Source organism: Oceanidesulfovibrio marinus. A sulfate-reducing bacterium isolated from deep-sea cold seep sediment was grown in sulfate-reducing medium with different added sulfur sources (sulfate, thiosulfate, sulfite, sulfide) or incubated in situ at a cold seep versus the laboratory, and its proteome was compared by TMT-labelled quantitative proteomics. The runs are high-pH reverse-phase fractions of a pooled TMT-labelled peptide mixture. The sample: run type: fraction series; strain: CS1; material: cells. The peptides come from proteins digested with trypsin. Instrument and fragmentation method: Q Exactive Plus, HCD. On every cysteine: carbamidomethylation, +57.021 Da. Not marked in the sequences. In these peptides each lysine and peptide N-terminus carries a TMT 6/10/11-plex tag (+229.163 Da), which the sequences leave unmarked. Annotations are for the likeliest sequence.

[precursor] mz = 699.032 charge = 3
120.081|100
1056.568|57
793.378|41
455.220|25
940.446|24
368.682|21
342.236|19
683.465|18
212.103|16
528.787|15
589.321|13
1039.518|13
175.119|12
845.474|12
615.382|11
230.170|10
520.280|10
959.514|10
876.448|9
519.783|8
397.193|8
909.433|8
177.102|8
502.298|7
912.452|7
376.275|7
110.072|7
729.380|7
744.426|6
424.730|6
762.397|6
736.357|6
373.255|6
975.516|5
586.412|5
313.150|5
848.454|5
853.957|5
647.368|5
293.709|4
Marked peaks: 175.12 (y1); 373.26 (y3); 502.30 (y4); 615.38 (y5); 744.43 (y6); 845.47 (y7); 959.51 (y8); 1056.57 (y9); 528.79 (y9++); 589.32 (b3); 736.36 (b4); 793.38 (b5); 940.45 (b6); 1039.52 (b7); 519.78 (y9-H2O++); 729.38 (b5-CH4SO); 876.45 (b6-CH4SO); 975.52 (b7-CH4SO); 912.45 (a6); 212.10 (PN internal); 313.15 (PNT internal); 120.08 (Imm-F); 230.17 (tag ion); 520.28 (y9-H2O++ iso1)
Matches:
- LMDM(+15.99)GFVPNTEIEVVR (0.95)
Molecular formula: C89[13C]4H152N21[15N]O28S2; Calculated monoisotopic mass: 2094.0692 Da; Bonds covered: 12 of 15; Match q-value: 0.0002; Neutral mass: 2094.074 Da